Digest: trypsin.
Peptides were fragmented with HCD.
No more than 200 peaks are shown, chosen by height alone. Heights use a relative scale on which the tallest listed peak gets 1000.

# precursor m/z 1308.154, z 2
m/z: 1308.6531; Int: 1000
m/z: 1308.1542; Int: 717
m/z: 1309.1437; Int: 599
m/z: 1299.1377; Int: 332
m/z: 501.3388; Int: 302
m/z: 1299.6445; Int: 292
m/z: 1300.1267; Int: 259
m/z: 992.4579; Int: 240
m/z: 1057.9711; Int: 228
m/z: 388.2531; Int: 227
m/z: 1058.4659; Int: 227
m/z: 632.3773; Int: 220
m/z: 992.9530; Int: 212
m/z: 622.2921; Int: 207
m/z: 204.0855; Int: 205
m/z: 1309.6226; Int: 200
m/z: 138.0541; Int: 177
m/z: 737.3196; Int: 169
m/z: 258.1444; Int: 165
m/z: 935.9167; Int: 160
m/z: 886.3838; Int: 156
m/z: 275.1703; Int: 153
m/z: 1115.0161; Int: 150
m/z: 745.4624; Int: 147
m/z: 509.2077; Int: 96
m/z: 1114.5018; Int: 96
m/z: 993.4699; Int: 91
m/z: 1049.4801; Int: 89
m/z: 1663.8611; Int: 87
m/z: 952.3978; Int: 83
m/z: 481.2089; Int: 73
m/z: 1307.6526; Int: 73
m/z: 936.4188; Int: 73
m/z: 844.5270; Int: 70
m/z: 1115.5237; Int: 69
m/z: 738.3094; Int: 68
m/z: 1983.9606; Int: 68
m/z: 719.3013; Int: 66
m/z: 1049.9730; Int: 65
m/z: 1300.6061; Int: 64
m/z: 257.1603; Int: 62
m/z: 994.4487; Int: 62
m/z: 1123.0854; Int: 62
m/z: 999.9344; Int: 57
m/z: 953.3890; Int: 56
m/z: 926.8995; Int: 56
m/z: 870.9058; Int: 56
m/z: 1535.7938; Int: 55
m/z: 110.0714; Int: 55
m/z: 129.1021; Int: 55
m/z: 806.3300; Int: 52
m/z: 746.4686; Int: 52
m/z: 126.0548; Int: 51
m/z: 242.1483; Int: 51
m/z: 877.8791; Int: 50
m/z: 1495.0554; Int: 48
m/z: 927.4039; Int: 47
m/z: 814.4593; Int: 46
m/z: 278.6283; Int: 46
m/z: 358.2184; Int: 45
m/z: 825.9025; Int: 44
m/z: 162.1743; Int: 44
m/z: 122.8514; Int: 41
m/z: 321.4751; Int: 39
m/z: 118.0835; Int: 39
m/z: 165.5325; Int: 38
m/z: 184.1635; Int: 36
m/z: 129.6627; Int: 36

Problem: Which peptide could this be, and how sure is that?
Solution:
1. ENQHLDSQKMDMSNIVLMLIQK: almost certain

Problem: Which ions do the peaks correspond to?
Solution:
110.0714  immonium H
129.1021  y1-H2O
242.1483  int(IQ)
257.1603  y2-H2O
258.1444  y2-NH3
275.1703  y2
388.2531  y3
501.3388  y4
509.2077  b4
622.2921  b5
632.3773  y5
719.3013  b6-H2O
737.3196  b6
745.4624  y6
746.4686  y6 isotope
806.3300  b7-H2O
844.5270  y7
877.8791  b15-NH3 2+
886.3838  b15 2+
935.9167  b16 2+
936.4188  b16 2+ isotope
952.3978  b8
992.4579  b17 2+
992.9530  b17 2+ isotope
1049.4801  b18-NH3 2+
1049.9730  b18-NH3 2+ isotope
1057.9711  b18 2+
1058.4659  b18 2+ isotope
1299.1377  p-H2O 2+
1299.6445  p-H2O 2+ isotope
1308.1542  p 2+
1308.6531  p 2+ isotope
1309.1437  p 2+ 2nd isotope
1535.7938  y13